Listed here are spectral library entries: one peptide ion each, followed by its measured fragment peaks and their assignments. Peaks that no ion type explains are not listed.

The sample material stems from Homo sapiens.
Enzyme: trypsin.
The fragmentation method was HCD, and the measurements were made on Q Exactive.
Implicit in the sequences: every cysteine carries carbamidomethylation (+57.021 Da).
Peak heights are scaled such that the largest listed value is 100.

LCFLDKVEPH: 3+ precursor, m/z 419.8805
102.0551 : 7 immonium E; 110.0712 : 52 immonium H; 120.0806 : 100 immonium F; 133.0424 : 14 immonium C(cam);
156.0763 : 61 y(1)+; 233.1642 : 33 int FL-CO; 235.1189 : 36 y(2)-H2O+; 244.1289 : 5 int DK;
246.1264 : 11 a(2)+; 253.1285 : 86 y(2)+; 261.1587 : 8 int FL; 274.1200 : 16 b(2)+;
280.1101 : 47 int CF-CO; 296.6575 : 5 y(5)-NH3++; 305.1690 : 6 y(5)++; 308.1052 : 22 int CF;
357.2141 : 6 int LDK; 362.6836 : 7 y(6)++; 364.1586 : 12 y(3)-H2O+; 376.1849 : 7 int FLD;
382.1729 : 10 y(3)+; 481.2385 : 10 y(4)+; 492.7580 : 17 y(8)++; 564.2658 : 10 y(9)-NH3++;
572.7748 : 23 y(9)++; 609.3304 : 9 y(5)+; 724.3564 : 25 y(6)+; 837.4432 : 14 y(7)+
Confidence: 99%

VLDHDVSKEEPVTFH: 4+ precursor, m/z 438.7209
102.0550 : 24 immonium E; 110.0713 : 89 immonium H; 120.0805 : 63 immonium F; 156.0762 : 100 y(1)+;
185.1641 : 32 a(2)+; 213.1592 : 15 b(2)+; 300.6594 : 19 y(5)++; 303.1446 : 20 y(2)+;
366.1742 : 10 int LDH; 404.1904 : 32 y(3)+; 475.5614 : 9 y(12)+++; 481.2008 : 10 int LDHD;
503.2572 : 7 y(4)+; 513.9039 : 11 y(13)+++; 551.6041 : 22 y(14)+++; 580.2677 : 9 b(5)+;
600.3115 : 32 y(5)+
Confidence: 99%

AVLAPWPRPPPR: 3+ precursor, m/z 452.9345
143.1174 : 59 a(2)+; 157.1329 : 5 int LA-CO; 159.0913 : 5 immonium W; 169.0970 : 3 int AP;
171.1122 : 23 b(2)+; 175.1185 : 16 y(1)+; 185.1276 : 4 int LA; 185.1645 : 4 int VL-CO;
213.1590 : 3 int VL; 256.1440 : 5 int PW-CO; 284.1382 : 7 int PW; 284.1950 : 7 b(3)+;
351.7039 : 2 y(6)-NH3++; 360.2169 : 6 y(6)++; 466.2760 : 6 y(4)+; 493.2708 : 4 y(8)-NH3++;
501.7831 : 43 y(8)++; 528.7864 : 3 y(9)-NH3++; 537.3016 : 35 y(9)++; 593.8441 : 100 y(10)++;
702.4012 : 12 y(6)-NH3+
Confidence: 99%

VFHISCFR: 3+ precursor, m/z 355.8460
110.0712 : 100 immonium H; 112.0871 : 6 immonium R-NH3; 120.0806 : 76 immonium F; 158.0920 : 9 y(1)-NH3+;
175.1184 : 44 y(1)+; 223.1548 : 25 int HI-CO; 251.1494 : 34 int HI; 257.1387 : 27 int FH-CO;
285.1335 : 82 int FH; 305.1562 : 6 y(2)-NH3+; 322.1862 : 31 y(2)+; 384.2018 : 8 b(3)+;
398.2160 : 10 int FHI; 410.1984 : 43 y(6)++; 465.1906 : 4 y(3)-NH3+; 482.2161 : 12 y(3)+;
483.7326 : 10 y(7)++; 569.2480 : 59 y(4)+; 682.3314 : 82 y(5)+
Confidence: 99%